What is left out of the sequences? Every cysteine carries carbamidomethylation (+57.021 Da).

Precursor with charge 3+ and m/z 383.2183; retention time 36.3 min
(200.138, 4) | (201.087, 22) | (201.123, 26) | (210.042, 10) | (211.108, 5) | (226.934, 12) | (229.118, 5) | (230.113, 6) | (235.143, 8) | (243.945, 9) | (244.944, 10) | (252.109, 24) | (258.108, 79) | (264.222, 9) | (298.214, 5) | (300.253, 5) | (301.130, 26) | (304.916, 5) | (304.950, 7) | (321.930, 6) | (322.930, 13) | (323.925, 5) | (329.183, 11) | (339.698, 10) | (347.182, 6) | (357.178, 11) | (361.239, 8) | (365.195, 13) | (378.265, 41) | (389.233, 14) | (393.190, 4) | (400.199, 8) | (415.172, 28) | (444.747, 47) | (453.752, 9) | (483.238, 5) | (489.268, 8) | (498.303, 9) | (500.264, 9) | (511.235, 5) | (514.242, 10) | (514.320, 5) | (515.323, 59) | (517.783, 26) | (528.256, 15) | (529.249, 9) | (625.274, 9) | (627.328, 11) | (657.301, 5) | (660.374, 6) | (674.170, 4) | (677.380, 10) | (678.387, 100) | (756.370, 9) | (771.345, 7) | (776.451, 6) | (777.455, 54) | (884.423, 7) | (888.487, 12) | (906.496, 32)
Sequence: IGAEVYHNLK[+4.0251] (99%)
PTMs: a SILAC label on K10 | Intensity explained: 76% | Taxon: Homo sapiens | Stretches of unproven order: L9-K10
What each peak is: 264.222 = y2+; 378.265 = y3+; 515.323 = y4+; 678.387 = y5+; 339.698 = y5++; 777.455 = y6+; 389.233 = y6++; 906.496 = y7+; 453.752 = y7++; 489.268 = y8++; 517.783 = y9++; 884.423 = b8+; 361.239 = y3-NH3+; 498.303 = y4-NH3+; 888.487 = y7-H2O+; 444.747 = y7-H2O++; 201.087 = int(AE); 201.123 = int(EV-CO); 211.108 = int(EV-H2O); 229.118 = int(EV); 252.109 = int(HN); 258.108 = int(GAE); 301.130 = int(YH); 357.178 = int(GAEV); 365.195 = int(HNL); 400.199 = int(VYH); 415.172 = int(YHN); 514.242 = int(VYHN); 528.256 = int(YHNL)

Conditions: This sample is of Homo sapiens origin. Conditions of this sample: strain: Jurkat (CD22BBz CAR clone) co-incubated with NALM6; material: cells; time: 15 min co-incubation; extract: phosphopeptides (TiO2 and Fe-NTA enrichment); fraction: high pH fraction 5. Proteins were subjected to digestion with trypsin. The mass spectrometer used was Q Exactive HF-X, with HCD as the fragmentation method.